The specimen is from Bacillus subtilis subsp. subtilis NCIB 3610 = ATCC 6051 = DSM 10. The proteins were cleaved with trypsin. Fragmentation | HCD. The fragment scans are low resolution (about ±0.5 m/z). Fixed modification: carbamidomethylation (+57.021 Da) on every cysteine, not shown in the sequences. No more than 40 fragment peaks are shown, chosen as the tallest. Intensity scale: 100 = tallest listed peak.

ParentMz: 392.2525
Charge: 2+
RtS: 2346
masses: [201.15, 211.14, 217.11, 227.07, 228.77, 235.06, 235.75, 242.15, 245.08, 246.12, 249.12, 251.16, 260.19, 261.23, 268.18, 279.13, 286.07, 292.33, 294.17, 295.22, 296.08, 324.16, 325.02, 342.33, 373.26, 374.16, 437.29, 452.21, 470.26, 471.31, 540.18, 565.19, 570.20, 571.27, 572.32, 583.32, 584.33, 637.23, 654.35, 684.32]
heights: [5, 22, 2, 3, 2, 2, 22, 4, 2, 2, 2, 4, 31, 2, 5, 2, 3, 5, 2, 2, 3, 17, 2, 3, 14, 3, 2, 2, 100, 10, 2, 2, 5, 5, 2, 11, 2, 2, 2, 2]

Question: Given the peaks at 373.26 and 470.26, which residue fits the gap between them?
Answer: The step is 97.00; proline (P) has residue mass 97.05 and matches it.

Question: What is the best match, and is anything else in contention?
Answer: EALPLLK
Confidence: very strong

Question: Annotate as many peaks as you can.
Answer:
201.15 → b2+
235.75 → y4++
242.15 → y2-H2O+
260.19 → y2+
286.07 → a3+
292.33 → y5++
296.08 → b3-H2O+
373.26 → y3+
374.16 → y3+ M+1
470.26 → y4+
471.31 → y4+ M+1
583.32 → y5+
584.33 → y5+ M+1
637.23 → b6+
654.35 → y6+

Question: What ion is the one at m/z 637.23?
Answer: The identity of the m/z 637.23 peak is b6+: the first 6 residues (EALPLL), charge 1+.

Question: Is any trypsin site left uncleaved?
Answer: None were missed.

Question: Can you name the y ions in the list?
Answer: y2, y3, y4, y5 and y6.

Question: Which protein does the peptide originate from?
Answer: TPR repeat-containing protein YpiA (ypiA, P54389), residues 392 to 398.